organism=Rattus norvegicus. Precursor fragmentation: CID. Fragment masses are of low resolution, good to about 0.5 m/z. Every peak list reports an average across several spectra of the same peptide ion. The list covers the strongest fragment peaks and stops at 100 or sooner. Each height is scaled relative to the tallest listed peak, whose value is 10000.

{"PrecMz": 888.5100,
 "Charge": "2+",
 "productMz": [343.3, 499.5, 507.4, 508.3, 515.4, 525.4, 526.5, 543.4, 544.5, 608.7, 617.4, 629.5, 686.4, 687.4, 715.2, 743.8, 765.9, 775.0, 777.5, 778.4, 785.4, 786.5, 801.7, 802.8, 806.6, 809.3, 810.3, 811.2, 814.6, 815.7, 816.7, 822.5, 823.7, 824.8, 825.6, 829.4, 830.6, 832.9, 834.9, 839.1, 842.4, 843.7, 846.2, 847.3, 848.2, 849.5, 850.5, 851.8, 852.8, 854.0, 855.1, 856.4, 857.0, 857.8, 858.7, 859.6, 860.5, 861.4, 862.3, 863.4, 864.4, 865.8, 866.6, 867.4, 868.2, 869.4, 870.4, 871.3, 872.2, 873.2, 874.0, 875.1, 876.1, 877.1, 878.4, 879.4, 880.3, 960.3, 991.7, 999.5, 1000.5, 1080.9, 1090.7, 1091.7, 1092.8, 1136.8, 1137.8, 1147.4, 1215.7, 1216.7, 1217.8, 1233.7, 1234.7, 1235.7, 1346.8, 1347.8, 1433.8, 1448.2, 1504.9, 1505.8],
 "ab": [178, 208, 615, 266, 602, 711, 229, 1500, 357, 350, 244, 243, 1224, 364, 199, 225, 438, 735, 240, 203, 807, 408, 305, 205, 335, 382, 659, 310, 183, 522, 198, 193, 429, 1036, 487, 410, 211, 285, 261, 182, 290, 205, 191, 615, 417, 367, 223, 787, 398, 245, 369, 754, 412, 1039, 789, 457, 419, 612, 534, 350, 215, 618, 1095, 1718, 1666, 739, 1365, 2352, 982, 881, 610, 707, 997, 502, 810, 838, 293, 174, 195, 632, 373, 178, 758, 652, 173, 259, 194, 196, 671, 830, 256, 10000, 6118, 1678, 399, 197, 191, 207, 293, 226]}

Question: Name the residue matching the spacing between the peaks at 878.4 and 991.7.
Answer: Taking the difference yields 113.3, in agreement with leucine or isoleucine (L/I), residue mass 113.1.

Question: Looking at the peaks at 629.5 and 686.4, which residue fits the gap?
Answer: Peak-to-peak difference 56.9; matches glycine (G), residue mass 57.0.

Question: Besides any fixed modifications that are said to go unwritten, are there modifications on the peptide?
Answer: No, none.

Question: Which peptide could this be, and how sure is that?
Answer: KVTTLPHTLVGNTAAPR
Posterior probability: 0.99
Competing matches: none found

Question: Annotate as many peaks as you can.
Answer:
mz,ion
343.3,y3
525.4,b5-H2O
543.4,b5
544.5,b5 isotope
617.4,y12²⁺
629.5,y6
686.4,y7
687.4,y7 isotope
775.0,y15²⁺
777.5,b7
785.4,y8
786.5,y8 isotope
824.8,y16²⁺
878.4,b8
879.4,parent-H2O²⁺
991.7,b9
999.5,y10
1000.5,y10 isotope
1090.7,b10
1091.7,b10 isotope
1215.7,y12-H2O
1216.7,y12-NH3
1217.8,y12-NH3 isotope
1233.7,y12
1234.7,y12 isotope
1346.8,y13
1347.8,y13 isotope
1433.8,b14
1504.9,b15
1505.8,b15 isotope

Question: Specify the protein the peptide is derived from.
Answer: Patatin-like phospholipase domain-containing protein 7 (Pnpla7, Q5BK26), residues 91 to 107.

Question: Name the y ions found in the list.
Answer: y3, y6, y7, y8, y10, y12, y13, y15 and y16.

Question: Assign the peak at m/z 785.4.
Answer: The peak at m/z 785.4 is the ion y8, which here means the last 8 residues (VGNTAAPR), charge 1+.

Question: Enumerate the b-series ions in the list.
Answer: b5, b7, b8, b9, b10, b14 and b15.